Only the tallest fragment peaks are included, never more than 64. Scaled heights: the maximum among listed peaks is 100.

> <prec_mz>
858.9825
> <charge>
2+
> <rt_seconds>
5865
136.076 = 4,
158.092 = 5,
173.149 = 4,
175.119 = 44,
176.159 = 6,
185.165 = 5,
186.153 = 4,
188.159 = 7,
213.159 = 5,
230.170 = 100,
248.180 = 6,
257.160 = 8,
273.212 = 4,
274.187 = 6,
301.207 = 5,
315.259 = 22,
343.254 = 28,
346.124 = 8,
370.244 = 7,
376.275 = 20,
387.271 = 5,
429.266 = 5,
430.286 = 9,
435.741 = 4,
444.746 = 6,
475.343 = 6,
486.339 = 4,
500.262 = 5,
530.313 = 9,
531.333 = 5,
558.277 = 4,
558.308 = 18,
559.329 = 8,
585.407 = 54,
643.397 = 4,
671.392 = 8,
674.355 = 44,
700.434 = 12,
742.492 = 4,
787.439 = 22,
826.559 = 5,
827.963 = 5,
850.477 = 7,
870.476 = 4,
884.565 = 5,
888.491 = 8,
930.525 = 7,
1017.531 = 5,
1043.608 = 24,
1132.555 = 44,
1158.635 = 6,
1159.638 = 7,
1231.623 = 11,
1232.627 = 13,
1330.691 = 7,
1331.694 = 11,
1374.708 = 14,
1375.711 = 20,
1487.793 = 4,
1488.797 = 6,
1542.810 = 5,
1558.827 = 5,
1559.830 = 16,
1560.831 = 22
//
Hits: {"[TMT6plex]-LSEDLTEDVVLVR": "99%"}
Monoisotopic mass: 1715.9508 Da
Precursor mass error: -0.2 ppm
Intensity explained: 73%
Backbone bonds with an ion: 12 of 12
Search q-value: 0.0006
Protein match: Amino acid transporter (Eaat2, E1JHQ6)
Protein positions: 223-235
Organism: Drosophila melanogaster
Order not fixed by the main ion series: none
Assignments:
175.119,y1
274.187,y2
387.271,y3
486.339,y4
585.407,y5
700.434,y6
930.525,y8
1043.608,y9
1158.635,y10
1374.708,y12
343.254,b1
430.286,b2
559.329,b3
674.355,b4
787.439,b5
888.491,b6
1017.531,b7
1132.555,b8
1231.623,b9
1330.691,b10
158.092,y1-NH3
257.160,y2-NH3
370.244,y3-NH3
870.476,b6-H2O
315.259,a1
531.333,a3
185.165,internal VL-CO
213.159,internal VL
346.124,internal TED
230.170,whole tag
1159.638,y10 isotope
1232.627,b9 isotope
1331.694,b10 isotope
1375.711,y12 isotope

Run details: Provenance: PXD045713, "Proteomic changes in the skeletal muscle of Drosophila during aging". Material from Drosophila melanogaster was analysed. Experimental condition: run type: fraction series; strain: w1118; material: thorax (skeletal muscle), male; mixed conditions: age 1 week and 8 weeks; fraction: 7. Digestion of the proteins employed trypsin. For these measurements the instrument was Orbitrap Fusion and fragmentation was done by HCD.